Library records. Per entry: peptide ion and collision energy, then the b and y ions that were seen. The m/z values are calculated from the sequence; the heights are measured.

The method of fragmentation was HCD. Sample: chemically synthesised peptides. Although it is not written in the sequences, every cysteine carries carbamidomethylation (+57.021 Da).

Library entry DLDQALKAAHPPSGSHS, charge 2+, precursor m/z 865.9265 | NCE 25
243.109 → 0.05 "y2+"
543.241 → 0.19 "b5+"
571.247 → 0.10 "y6+"
656.325 → 0.10 "b6+"
668.300 → 1.00 "y7+"
694.357 → 0.19 "y14++"
751.871 → 0.10 "y15++"
805.359 → 0.14 "y8+"
808.413 → 0.19 "y16++"
813.405 → 0.33 "b16++"
855.457 → 0.10 "b8+"
876.396 → 0.14 "y9+"
926.494 → 0.10 "b9+"
947.433 → 0.19 "y10+"
1063.553 → 0.48 "b10+"
1075.528 → 0.14 "y11+"
1188.612 → 0.10 "y12+"

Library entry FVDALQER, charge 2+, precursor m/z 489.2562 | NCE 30
175.119 → 0.04 "y1+"
247.144 → 0.11 "b2+"
304.162 → 0.02 "y2+"
362.171 → 0.06 "b3+"
432.220 → 0.06 "y3+"
433.208 → 0.02 "b4+"
545.304 → 0.10 "y4+"
616.341 → 0.22 "y5+"
731.368 → 1.00 "y6+"
830.437 → 0.11 "y7+"

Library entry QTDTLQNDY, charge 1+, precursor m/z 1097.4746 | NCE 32
182.081 → 0.07 "y1+"
230.114 → 0.15 "b2+"
297.108 → 0.12 "y2+"
345.140 → 0.15 "b3+"
411.151 → 1.00 "y3+"
446.188 → 0.27 "b4+"
539.210 → 0.10 "y4+"
559.272 → 0.15 "b5+"
652.294 → 0.07 "y5+"

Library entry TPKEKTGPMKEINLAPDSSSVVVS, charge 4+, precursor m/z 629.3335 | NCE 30
106.050 → 0.06 "y1+"
199.108 → 0.02 "b2+"
205.118 → 0.52 "y2+"
304.187 → 0.04 "y3+"
327.203 → 0.02 "b3+"
456.245 → 0.02 "b4+"
485.755 → 0.01 "b9++"
523.289 → 0.06 "b14+++"
546.968 → 0.16 "b15+++"
579.319 → 0.04 "b16+++"
584.340 → 0.02 "b5+"
614.324 → 0.02 "b11++"
617.661 → 0.27 "b17+++"
646.672 → 0.23 "b18+++"
664.351 → 0.11 "y7+"
670.866 → 0.05 "b12++"
675.682 → 0.12 "b19+++"
685.388 → 0.02 "b6+"
687.030 → 0.06 "y20+++"
704.693 → 0.25 "b20+++"
727.887 → 0.05 "b13++"
737.716 → 0.08 "b21+++"
742.409 → 0.01 "b7+"
784.429 → 0.11 "b14++"
819.948 → 1.00 "b15++"
876.431 → 0.02 "y9+"
925.988 → 0.05 "b17++"
969.504 → 0.04 "b18++"
970.503 → 0.03 "b9+"
1013.020 → 0.05 "b19++"
1056.536 → 0.25 "b20++"
1106.070 → 0.16 "b21++"
1638.888 → 0.02 "b15+"

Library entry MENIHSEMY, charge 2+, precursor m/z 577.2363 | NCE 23
182.081 → 1.00 "y1+"
261.090 → 0.33 "b2+"
313.122 → 0.35 "y2+"
375.133 → 0.09 "b3+"
421.179 → 0.30 "b7++"
486.699 → 0.28 "b8++"
488.217 → 0.03 "b4+"
511.716 → 0.01 "y8++"
529.196 → 0.03 "y4+"
625.276 → 0.12 "b5+"
666.255 → 0.13 "y5+"
712.308 → 0.13 "b6+"
779.339 → 0.05 "y6+"
841.351 → 0.68 "b7+"
893.382 → 0.42 "y7+"
972.391 → 0.80 "b8+"
1022.425 → 0.22 "y8+"

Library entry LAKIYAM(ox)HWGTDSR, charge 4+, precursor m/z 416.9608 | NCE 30
175.119 → 0.27 "y1+"
185.128 → 0.06 "b2+"
262.151 → 1.00 "y2+"
313.223 → 0.15 "b3+"
377.178 → 0.12 "y3+"
426.307 → 0.04 "b4+"
429.696 → 0.20 "y7++"
494.238 → 0.09 "y12+++"
503.214 → 0.10 "y8++"
517.917 → 0.11 "y13+++"
535.247 → 0.56 "y5+"
538.733 → 0.17 "y9++"
620.264 → 0.30 "y10++"
676.806 → 0.35 "y11++"
721.326 → 0.34 "y6+"
858.385 → 0.13 "y7+"
1005.421 → 0.01 "y8+"
1076.458 → 0.02 "y9+"

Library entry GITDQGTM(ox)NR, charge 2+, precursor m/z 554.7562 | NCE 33
171.113 → 0.53 "b2+"
175.119 → 0.06 "y1+"
272.160 → 0.14 "b3+"
289.162 → 0.11 "y2+"
361.666 → 0.16 "y6++"
387.187 → 0.06 "b4+"
419.180 → 0.05 "y7++"
436.197 → 0.12 "y3+"
469.703 → 0.11 "y8++"
515.246 → 0.02 "b5+"
537.245 → 0.22 "y4+"
594.266 → 1.00 "y5+"
722.325 → 0.53 "y6+"
837.352 → 0.47 "y7+"
938.400 → 0.58 "y8+"

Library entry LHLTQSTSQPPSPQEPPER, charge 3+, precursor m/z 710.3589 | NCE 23
249.637 → 0.04 "y4++"
426.714 → 0.08 "y7++"
434.730 → 0.01 "b8++"
498.267 → 0.09 "y4+"
498.759 → 0.05 "b9++"
547.285 → 0.05 "b10++"
567.283 → 1.00 "y10++"
593.341 → 0.02 "b5+"
627.310 → 0.01 "y5+"
631.312 → 0.01 "y11++"
639.328 → 0.03 "b12++"
680.373 → 0.01 "b6+"
781.420 → 0.02 "b7+"
816.405 → 0.05 "b15++"
852.421 → 0.08 "y7+"
868.452 → 0.02 "b8+"
939.453 → 0.02 "y8+"
996.511 → 0.31 "b9+"
1036.506 → 0.11 "y9+"
1133.559 → 0.11 "y10+"
1277.648 → 0.02 "b12+"

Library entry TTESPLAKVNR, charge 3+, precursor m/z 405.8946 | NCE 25
175.119 → 0.03 "y1+"
203.103 → 0.25 "b2+"
258.666 → 0.03 "y4++"
289.162 → 0.04 "y2+"
294.185 → 0.03 "y5++"
350.727 → 0.03 "y6++"
388.230 → 0.14 "y3+"
399.253 → 0.78 "y7++"
442.769 → 0.60 "y8++"
507.291 → 1.00 "y9++"
516.325 → 0.15 "y4+"
557.814 → 0.56 "y10++"
587.362 → 0.19 "y5+"
700.446 → 0.05 "y6+"
797.499 → 0.11 "y7+"
884.531 → 0.04 "y8+"

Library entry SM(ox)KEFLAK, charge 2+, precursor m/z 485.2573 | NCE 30
147.113 → 0.63 "y1+"
218.150 → 0.46 "y2+"
235.075 → 0.29 "b2+"
331.234 → 0.09 "y3+"
368.224 → 0.19 "y6++"
441.741 → 0.21 "y7++"
478.302 → 0.21 "y4+"
492.212 → 0.05 "b4+"
607.345 → 0.44 "y5+"
639.281 → 0.05 "b5+"
735.440 → 1.00 "y6+"
752.365 → 0.14 "b6+"
823.402 → 0.12 "b7+"

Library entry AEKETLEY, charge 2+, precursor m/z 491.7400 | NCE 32
182.081 → 1.00 "y1+"
201.087 → 0.09 "b2+"
280.140 → 0.01 "b5++"
311.124 → 0.03 "y2+"
329.182 → 0.05 "b3+"
458.225 → 0.11 "b4+"
559.272 → 0.19 "b5+"
672.356 → 0.21 "b6+"
782.393 → 0.12 "y6+"
801.399 → 0.09 "b7+"
911.436 → 0.02 "y7+"

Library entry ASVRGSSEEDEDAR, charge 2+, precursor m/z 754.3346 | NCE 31
175.119 → 0.08 "y1+"
246.156 → 1.00 "y2+"
361.183 → 0.06 "y3+"
414.246 → 0.06 "b4+"
490.226 → 0.19 "y4+"
605.253 → 0.04 "y5+"
675.300 → 0.02 "y12++"
734.295 → 0.04 "y6+"
774.374 → 0.04 "b8+"
903.417 → 0.07 "b9+"
950.370 → 0.01 "y8+"
1018.444 → 0.26 "b10+"
1037.402 → 0.03 "y9+"
1094.423 → 0.13 "y10+"
1147.486 → 0.03 "b11+"
1262.513 → 0.68 "b12+"
1333.550 → 0.03 "b13+"

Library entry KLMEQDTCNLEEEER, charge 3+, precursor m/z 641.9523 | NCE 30
175.119 → 0.16 "y1+"
242.186 → 0.06 "b2+"
304.162 → 0.22 "y2+"
373.181 → 0.02 "b6++"
373.227 → 0.13 "b3+"
402.690 → 0.03 "y6++"
423.705 → 0.12 "b7++"
433.204 → 0.22 "y3+"
502.269 → 0.09 "b4+"
503.720 → 0.02 "b8++"
539.727 → 0.02 "y8++"
560.742 → 0.04 "b9++"
562.247 → 0.69 "y4+"
617.284 → 0.12 "b10++"
630.328 → 0.08 "b5+"
691.289 → 1.00 "y5+"
745.355 → 0.20 "b6+"
804.373 → 0.29 "y6+"
846.403 → 0.18 "b7+"
918.416 → 0.26 "y7+"
1006.433 → 0.10 "b8+"
1078.447 → 0.06 "y8+"
1120.476 → 0.19 "b9+"
1179.495 → 0.01 "y9+"
1233.560 → 0.02 "b10+"